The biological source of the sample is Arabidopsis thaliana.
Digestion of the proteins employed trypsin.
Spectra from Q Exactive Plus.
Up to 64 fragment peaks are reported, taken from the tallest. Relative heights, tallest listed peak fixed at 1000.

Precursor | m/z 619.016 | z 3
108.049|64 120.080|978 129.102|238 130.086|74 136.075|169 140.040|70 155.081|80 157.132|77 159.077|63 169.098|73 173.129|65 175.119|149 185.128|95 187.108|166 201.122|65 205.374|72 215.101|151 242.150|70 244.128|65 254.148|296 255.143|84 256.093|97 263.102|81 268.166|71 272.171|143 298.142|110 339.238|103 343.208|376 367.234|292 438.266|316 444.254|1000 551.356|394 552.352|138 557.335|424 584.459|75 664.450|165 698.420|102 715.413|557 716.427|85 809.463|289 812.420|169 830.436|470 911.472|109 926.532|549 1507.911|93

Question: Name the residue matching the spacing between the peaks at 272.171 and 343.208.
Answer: The match is alanine (A): gap 71.037, residue mass 71.037.

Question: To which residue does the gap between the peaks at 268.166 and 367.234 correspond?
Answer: The gap equals 99.068 and corresponds to valine (V), which has a residue mass of 99.068.

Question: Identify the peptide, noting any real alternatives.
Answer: IPGVIALFDVDGTLTAPR
Chance of being right: 99%

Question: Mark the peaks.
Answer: imm(F) = 120.080; PG internal = 155.081; IA-CO internal = 157.132; GT internal = 159.077; AP internal = 169.098; y1 = 175.119; IA internal = 185.128; DV-CO internal = 187.108; DV internal = 215.101; PGV internal = 254.148; y2-NH3 = 255.143; FD internal = 263.102; b3 = 268.166; y2 = 272.171; a4 = 339.238; y3 = 343.208; b4 = 367.234; y4 = 444.254; b6 = 551.356; y5 = 557.335; y7 = 715.413; y8-H2O = 812.420; y8 = 830.436; b9 = 926.532